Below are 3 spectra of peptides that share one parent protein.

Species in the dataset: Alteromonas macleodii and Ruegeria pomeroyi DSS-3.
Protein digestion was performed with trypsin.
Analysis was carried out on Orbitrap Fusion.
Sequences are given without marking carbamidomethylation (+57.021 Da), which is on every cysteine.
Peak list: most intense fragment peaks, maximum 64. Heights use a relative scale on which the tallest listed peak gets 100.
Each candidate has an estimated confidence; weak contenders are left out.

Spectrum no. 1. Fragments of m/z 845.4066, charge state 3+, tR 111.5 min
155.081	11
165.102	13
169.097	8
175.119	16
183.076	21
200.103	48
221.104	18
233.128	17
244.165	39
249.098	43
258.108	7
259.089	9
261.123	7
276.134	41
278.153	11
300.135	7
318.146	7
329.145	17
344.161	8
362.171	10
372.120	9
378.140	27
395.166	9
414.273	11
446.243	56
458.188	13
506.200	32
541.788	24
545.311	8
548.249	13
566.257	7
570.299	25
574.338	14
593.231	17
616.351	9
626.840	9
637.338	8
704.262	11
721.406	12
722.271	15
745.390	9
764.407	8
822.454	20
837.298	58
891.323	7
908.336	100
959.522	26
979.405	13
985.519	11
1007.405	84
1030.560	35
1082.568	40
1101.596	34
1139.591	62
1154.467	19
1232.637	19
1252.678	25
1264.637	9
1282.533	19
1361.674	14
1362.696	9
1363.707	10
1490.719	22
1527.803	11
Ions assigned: 278.153 -> y2 | 446.243 -> y4 | 574.338 -> y5 | 721.406 -> y6 | 822.454 -> y7 | 985.519 -> y8 | 1082.568 -> y9 | 541.788 -> y9++ | 1139.591 -> y10 | 570.299 -> y10++ | 1252.678 -> y11 | 626.840 -> y11++ | 1527.803 -> y13 | 764.407 -> y13++ | 249.098 -> b2 | 378.140 -> b3 | 506.200 -> b4 | 593.231 -> b5 | 722.271 -> b6 | 837.298 -> b7 | 908.336 -> b8 | 1007.405 -> b9 | 1154.467 -> b10 | 1282.533 -> b11 | 1363.707 -> y12-NH3 | 704.262 -> b6-H2O | 221.104 -> a2 | 979.405 -> a9 | 155.081 -> int GP | 169.097 -> int PA | 233.128 -> int PY-CO | 258.108 -> int EQ | 261.123 -> int PY | 276.134 -> int FQ | 300.135 -> int PAM | 318.146 -> int GPY | 344.161 -> int PYT-H2O | 362.171 -> int PYT | 395.166 -> int HEQ | 637.338 -> int PYTFK
Candidate: (pyro)-QHEQSEDAVFQLGPYTFKPAMK
Assignment confidence: almost certain

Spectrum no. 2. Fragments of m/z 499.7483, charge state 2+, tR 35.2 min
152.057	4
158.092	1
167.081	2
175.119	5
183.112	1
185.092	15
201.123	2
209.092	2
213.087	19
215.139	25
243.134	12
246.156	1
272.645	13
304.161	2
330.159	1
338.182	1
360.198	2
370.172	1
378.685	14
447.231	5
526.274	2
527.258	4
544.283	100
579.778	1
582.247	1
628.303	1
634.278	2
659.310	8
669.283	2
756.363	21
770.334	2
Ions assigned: 175.119 -> y1 | 246.156 -> y2 | 360.198 -> y3 | 447.231 -> y4 | 544.283 -> y5 | 272.645 -> y5++ | 659.310 -> y6 | 330.159 -> y6++ | 756.363 -> y7 | 378.685 -> y7++ | 243.134 -> b2 | 158.092 -> y1-NH3 | 526.274 -> y5-H2O | 527.258 -> y5-NH3 | 370.172 -> y7-NH3++ | 215.139 -> a2 | 167.081 -> int PS-H2O | 185.092 -> int PS | 213.087 -> int PD | 582.247 -> int PDPSNA
Candidate: IEPDPSNAR
Assignment confidence: almost certain

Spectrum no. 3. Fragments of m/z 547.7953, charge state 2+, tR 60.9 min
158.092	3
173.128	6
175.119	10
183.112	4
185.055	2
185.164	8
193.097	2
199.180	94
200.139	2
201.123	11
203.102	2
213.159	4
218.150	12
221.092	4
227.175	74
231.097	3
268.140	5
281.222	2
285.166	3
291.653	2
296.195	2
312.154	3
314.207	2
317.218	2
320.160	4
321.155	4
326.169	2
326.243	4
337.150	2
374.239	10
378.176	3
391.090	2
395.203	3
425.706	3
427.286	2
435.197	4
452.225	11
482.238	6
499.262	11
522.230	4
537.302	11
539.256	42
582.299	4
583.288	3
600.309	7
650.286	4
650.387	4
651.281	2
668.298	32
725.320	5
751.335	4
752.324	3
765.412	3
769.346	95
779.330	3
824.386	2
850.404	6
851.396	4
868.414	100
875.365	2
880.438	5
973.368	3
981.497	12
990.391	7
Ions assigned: 175.119 -> y1 | 395.203 -> y3 | 452.225 -> y4 | 539.256 -> y5 | 668.298 -> y6 | 769.346 -> y7 | 868.414 -> y8 | 981.497 -> y9 | 227.175 -> b2 | 326.243 -> b3 | 427.286 -> b4 | 158.092 -> y1-NH3 | 321.155 -> y2-NH3 | 378.176 -> y3-NH3 | 435.197 -> y4-NH3 | 522.230 -> y5-NH3 | 650.286 -> y6-H2O | 751.335 -> y7-H2O | 752.324 -> y7-NH3 | 850.404 -> y8-H2O | 425.706 -> y8-H2O++ | 199.180 -> a2 | 173.128 -> int VT-CO | 183.112 -> int VT-H2O | 185.164 -> int LV-CO | 193.097 -> int GY-CO | 201.123 -> int VT | 203.102 -> int TE-CO | 213.159 -> int LV | 221.092 -> int GY | 231.097 -> int TE | 296.195 -> int LVT-H2O | 314.207 -> int LVT
Candidate: LLVTESGGYR
Assignment confidence: almost certain

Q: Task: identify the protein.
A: DNA-binding response regulator (SPO3426, Q5LMY6, Ruegeria pomeroyi).

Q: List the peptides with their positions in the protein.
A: QHEQSEDAVFQLGPYTFKPAMK (123-144), IEPDPSNAR (207-215), LLVTESGGYR (216-225).

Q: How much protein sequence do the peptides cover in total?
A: Coverage by residue: 41 of 228 (18%).